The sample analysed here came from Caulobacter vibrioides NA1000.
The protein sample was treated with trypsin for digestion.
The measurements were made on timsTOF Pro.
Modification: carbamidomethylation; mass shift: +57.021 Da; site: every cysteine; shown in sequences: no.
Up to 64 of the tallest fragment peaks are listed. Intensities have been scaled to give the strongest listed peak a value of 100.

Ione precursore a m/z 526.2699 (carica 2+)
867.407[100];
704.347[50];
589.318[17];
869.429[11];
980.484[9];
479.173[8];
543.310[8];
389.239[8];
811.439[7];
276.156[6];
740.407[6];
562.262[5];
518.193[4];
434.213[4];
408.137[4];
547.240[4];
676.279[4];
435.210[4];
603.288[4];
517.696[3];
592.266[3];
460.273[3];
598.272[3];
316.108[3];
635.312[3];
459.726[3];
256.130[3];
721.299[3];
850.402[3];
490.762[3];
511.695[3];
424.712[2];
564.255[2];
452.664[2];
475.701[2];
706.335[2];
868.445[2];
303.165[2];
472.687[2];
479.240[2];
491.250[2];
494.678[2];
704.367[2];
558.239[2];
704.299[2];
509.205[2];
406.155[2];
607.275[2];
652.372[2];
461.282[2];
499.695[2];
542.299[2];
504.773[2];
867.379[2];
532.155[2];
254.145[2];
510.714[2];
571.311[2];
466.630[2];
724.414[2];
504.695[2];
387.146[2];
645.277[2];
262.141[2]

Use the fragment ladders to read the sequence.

The uncharged mass of the precursor at m/z 526.2699 (2+) is 1050.525 Da.

y series | from C-terminus | start H2O + H+ (19.018):
y2 276.156: +257.138 = tentatively E + K, or R + T, order unknown
y3 389.239: +113.083 = L/I
y4 460.273: +71.034 = A
y5 589.318: +129.045 = E
y6 704.347: +115.029 = D
y7 867.407: +163.060 = Y
y8 980.484: +113.077 = L/I
Difference between MH+ and the last y ion: 71.05 = A

From these steps alone: ALYDEAL(257.138 Da). Any L could be I.

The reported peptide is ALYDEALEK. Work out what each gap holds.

Gap 257.138 -> EK (257.138)
The whole peptide comes to 1050.523 Da, against 1050.525 measured.

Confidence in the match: high
Explained peaks: y7 (867.407); y6 (704.347); y5 (589.318); y8 (980.484); int. YDEA (479.173); y3 (389.239); y2 (276.156); y7^2 (434.213); int. YDE (408.137); b5 (592.266); y4 (460.273); y5-18 (571.311); b6-18 (645.277)